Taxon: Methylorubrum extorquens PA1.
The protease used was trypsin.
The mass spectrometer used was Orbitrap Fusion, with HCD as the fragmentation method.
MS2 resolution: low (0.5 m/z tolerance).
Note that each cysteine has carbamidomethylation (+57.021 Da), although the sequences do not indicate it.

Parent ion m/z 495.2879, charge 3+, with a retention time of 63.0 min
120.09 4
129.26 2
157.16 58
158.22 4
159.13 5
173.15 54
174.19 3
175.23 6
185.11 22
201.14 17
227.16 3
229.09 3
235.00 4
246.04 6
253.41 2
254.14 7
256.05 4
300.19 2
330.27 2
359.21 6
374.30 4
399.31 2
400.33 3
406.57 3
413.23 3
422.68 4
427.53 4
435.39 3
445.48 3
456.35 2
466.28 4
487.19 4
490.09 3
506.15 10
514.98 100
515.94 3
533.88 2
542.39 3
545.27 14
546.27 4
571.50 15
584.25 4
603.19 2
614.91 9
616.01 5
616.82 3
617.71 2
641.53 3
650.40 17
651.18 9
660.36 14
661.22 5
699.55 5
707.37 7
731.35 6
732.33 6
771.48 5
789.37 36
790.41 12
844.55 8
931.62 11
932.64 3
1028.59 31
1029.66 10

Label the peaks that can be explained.
  157.16 a(2)
  185.11 b(2)
  201.14 y(2)-NH3
  374.30 y(3)
  422.68 y(7)++
  456.35 b(5)
  466.28 y(8)++
  506.15 y(9)-H2O++ or y(9)-NH3++
  514.98 y(9)++
  571.50 y(10)++
  614.91 y(11)++
  650.40 y(12)++
  660.36 b(13)-H2O++
  731.35 y(6)
  844.55 y(7)
  931.62 y(8)
  932.64 y(8) iso1
  1028.59 y(9)
  1029.66 y(9) iso1

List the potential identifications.
ALASLPSLDELRAK
Conf.: 99%

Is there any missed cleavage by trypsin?
1 left uncut: after R12.

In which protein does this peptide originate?
Large ribosomal subunit protein uL10 (rplJ, A9W8N6), residues 122 to 135.

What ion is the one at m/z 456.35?
That peak, m/z 456.35, is b(5): the first 5 residues (ALASL), charge 1+.